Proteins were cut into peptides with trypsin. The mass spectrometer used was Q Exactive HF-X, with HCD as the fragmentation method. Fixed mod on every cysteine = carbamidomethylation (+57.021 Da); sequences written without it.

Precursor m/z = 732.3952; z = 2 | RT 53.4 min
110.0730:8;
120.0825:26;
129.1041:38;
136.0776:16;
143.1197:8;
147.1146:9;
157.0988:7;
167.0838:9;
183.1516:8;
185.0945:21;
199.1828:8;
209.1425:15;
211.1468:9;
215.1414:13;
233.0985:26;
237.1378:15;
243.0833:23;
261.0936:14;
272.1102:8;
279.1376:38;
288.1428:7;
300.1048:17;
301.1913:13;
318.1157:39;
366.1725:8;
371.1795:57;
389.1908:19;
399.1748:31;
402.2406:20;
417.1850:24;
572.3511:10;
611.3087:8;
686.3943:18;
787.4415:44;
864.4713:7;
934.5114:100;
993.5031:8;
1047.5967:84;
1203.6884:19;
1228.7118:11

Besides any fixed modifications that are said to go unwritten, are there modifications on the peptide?
None to report.

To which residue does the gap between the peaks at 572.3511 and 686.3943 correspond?
Measured gap 114.0432 versus residue mass 114.0429: a match to asparagine (N).

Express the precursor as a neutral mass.
By the relation M = (m/z − 1.00728) × 2, M is 1462.776 Da.

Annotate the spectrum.
- y1, 147.1146
- y3, 301.1913
- y4, 402.2406
- y6, 572.3511
- y7, 686.3943
- y8, 787.4415
- y9, 934.5114
- y10, 1047.5967
- y12, 1203.6884
- b2, 261.0936
- b3, 318.1157
- b4, 417.1850
- y1-H2O, 129.1041
- b2-H2O, 243.0833
- b3-H2O, 300.1048
- b4-H2O, 399.1748
- a2, 233.0985
- a4, 389.1908
- internal GV, 157.0988
- internal LT, 215.1414
- internal MGV, 288.1428
- F immonium, 120.0825

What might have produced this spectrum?
EMGVIFTNGLTGPK (0.99)

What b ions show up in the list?
b2, b3 and b4.

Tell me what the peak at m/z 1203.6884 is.
m/z 1203.6884 is assigned as y12, that is, the last 12 residues (GVIFTNGLTGPK), charge 1+.

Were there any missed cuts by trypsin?
No.